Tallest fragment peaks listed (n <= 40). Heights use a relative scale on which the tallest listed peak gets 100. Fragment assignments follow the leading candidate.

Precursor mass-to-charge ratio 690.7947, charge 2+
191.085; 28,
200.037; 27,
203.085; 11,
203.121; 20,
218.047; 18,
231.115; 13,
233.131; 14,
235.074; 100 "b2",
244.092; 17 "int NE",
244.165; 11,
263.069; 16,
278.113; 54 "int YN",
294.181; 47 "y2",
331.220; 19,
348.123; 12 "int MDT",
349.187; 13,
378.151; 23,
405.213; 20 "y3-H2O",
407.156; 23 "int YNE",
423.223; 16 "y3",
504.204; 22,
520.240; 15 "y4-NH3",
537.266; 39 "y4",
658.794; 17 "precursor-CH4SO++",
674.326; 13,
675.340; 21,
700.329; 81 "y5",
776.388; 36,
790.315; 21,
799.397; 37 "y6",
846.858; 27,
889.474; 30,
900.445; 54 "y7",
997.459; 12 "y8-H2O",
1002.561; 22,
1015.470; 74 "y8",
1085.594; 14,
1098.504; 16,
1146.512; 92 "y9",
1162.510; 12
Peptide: SM[Oxidation]MDTVYNEFK, very high, 99%
Mods: oxidation on M2 | Formula: C59H89N13O21S2 | Matched intensity: 61% | Bonds covered: 8 of 10 | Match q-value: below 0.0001 | Organism: Chlorobaculum tepidum

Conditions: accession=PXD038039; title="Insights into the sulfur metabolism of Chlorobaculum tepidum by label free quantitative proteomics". Species sampled: Chlorobaculum tepidum TLS. Recorded for this sample: material: whole cell lysate; time: 40 hours post incubation. Digestion: trypsin. Fragmentation technique: HCD.